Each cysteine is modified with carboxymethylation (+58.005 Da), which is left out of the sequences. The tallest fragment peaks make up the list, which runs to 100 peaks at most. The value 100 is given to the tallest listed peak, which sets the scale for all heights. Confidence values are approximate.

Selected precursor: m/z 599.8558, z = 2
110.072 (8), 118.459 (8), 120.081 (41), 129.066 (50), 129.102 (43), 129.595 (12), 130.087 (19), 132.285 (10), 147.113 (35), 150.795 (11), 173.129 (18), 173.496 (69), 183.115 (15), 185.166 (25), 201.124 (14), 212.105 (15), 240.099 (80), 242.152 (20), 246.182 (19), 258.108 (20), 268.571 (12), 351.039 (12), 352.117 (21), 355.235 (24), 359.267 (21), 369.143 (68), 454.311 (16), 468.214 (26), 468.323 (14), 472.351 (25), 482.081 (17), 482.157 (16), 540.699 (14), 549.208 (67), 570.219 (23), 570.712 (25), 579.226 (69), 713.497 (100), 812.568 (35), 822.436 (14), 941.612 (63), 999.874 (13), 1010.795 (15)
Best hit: EQEVLQLLVK, almost certain
Chemical formula: C54H95N13O17; Monoisotopic mass: 1197.6969 Da; Explained intensity: 50%; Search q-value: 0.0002; Measured neutral mass: 1197.697 Da
Assignments: {"y1": 147.11, "y2": 246.18, "y3": 359.27, "y4": 472.35, "y6": 713.50, "y7": 812.57, "y8": 941.61, "b2": 258.11, "y1-H2O": 129.10, "y1-NH3": 130.09, "b2-H2O": 240.10, "b3-H2O": 369.14, "b4-H2O": 468.21, "b7-H2O": 822.44, "int(LQ)": 242.15, "int(LQL)": 355.24, "int(LQLL)": 468.32}

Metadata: The sample material stems from Homo sapiens. Doxycycline-induced BirA-Rho GTPase, 50 uM biotin 16 h, RIPA lysis, streptavidin pulldown, gel stacking band, trypsin digestion, nanoLC 3 h gradient, Orbitrap Fusion HCD, Mascot search. Experimental condition: material: immortalized podocytes, streptavidin pulldown; treatment: BioID bait Rac1; genotype: wild type. The digesting enzyme was trypsin. The instrument was Orbitrap Fusion.